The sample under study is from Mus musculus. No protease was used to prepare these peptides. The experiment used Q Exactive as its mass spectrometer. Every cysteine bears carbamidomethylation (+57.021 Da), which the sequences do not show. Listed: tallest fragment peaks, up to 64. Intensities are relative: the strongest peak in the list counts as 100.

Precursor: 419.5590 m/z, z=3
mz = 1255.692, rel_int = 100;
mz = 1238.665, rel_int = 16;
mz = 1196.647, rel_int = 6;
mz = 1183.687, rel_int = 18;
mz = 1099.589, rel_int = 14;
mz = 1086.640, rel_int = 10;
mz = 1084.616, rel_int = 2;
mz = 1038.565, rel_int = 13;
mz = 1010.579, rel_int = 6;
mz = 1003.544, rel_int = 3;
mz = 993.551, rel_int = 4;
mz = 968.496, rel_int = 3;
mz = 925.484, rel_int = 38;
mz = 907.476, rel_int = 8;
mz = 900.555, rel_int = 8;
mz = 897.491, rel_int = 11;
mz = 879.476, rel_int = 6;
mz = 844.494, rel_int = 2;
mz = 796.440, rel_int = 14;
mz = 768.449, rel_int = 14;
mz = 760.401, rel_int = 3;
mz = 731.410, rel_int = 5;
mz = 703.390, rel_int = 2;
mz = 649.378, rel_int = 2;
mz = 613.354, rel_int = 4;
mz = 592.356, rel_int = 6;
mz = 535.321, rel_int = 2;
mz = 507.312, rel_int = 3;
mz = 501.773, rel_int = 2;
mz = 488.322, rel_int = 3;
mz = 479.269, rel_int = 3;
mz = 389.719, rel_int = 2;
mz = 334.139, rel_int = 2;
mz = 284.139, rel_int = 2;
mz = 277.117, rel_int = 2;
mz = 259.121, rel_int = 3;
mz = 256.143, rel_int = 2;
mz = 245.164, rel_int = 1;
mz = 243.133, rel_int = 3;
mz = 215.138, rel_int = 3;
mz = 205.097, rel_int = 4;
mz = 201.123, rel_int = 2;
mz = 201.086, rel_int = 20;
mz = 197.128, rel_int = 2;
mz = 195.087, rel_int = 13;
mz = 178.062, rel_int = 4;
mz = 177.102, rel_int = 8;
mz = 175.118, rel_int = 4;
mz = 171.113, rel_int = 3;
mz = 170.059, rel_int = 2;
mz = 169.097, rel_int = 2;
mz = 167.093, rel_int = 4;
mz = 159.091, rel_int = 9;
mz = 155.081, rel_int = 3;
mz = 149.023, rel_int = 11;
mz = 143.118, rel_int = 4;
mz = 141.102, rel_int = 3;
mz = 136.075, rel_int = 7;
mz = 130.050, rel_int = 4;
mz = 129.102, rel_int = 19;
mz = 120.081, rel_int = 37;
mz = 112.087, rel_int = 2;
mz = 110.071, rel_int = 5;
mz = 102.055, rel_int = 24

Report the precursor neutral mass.
It comes to 1255.655 Da, via (m/z − 1.00728) × 3.

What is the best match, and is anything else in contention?
GHKVGLGFELEA
Estimated probability: 99%
Alternatives: none close

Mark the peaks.
immonium E = 102.06, immonium H = 110.07, immonium F = 120.08, a2+ = 167.09, b2+ = 195.09, y2-H2O+ = 201.09, GFE internal = 334.14, b8-H2O++ = 389.72, b5+ = 479.27, b6+ = 592.36, b7+ = 649.38, a8+ = 768.45, b8+ = 796.44, a9+ = 897.49, b9-H2O+ = 907.48, b9+ = 925.48, a10+ = 1010.58, b10+ = 1038.57

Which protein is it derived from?
Non-selective voltage-gated ion channel VDAC3 (Vdac3, Q60931), residues 272 to 283.

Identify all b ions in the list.
b2, b5, b6, b7, b8, b9 and b10.

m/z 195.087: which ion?
Peak m/z 195.087 -> b2+: the first 2 residues (GH), charge 1+.

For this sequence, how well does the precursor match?
Theoretical m/z 419.5593; mass error -0.7 ppm.